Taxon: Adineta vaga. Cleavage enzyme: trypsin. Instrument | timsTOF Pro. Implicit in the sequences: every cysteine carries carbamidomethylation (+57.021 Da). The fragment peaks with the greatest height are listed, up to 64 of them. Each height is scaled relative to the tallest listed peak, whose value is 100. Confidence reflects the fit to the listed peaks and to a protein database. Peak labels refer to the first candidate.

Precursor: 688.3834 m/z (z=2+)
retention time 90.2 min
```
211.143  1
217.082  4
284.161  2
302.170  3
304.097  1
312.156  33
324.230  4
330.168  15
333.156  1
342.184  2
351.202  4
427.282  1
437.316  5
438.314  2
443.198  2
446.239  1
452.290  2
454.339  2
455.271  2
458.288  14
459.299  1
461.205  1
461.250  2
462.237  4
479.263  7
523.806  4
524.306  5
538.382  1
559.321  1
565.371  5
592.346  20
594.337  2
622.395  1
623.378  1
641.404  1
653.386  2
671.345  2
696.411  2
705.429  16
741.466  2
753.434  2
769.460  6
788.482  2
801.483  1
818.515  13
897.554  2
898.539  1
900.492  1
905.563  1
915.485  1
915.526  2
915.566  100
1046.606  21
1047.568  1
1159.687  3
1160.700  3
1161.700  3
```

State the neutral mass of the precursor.
First m/z − 1.00728, then × 2: 1374.752 Da.

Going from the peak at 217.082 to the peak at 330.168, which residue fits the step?
Here the gap is 113.086, a match for leucine or isoleucine (L/I) with its residue mass of 113.084.

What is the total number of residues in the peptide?
Residues: 12.

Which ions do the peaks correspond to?
351.202	y3+
479.263	y4+
592.346	y5+
705.429	y6+
818.515	y7+
915.566	y8+
458.288	y8++
1046.606	y9+
523.806	y9++
1159.687	y10+
217.082	b2+
330.168	b3+
461.205	b4+
671.345	b6+
461.250	y4-H2O+
462.237	y4-NH3+
801.483	y7-NH3+
898.539	y8-NH3+
312.156	b3-H2O+
443.198	b4-H2O+
302.170	a3+
211.143	int PL
324.230	int PLI
333.156	int QGF
342.184	int IMP
446.239	int LQGF
455.271	int IMPL
565.371	int PLILQ
622.395	int PLILQG
524.306	y9++ iso1

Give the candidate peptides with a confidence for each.
DTIMPLILQGFK (0.99)

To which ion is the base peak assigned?
The ion y8+ accounts for m/z 915.566: the last 8 residues (PLILQGFK), charge 1+.

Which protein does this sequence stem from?
Selenide, water dikinase (EDS130_LOCUS8830, A0A813YBK9, Adineta ricciae), residues 125 to 136; number of other genes with the same peptide: 11.

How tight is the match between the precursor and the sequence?
The calculated m/z equals 688.3863; accordingly, the error equals -4.3 ppm.

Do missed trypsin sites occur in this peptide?
None were missed.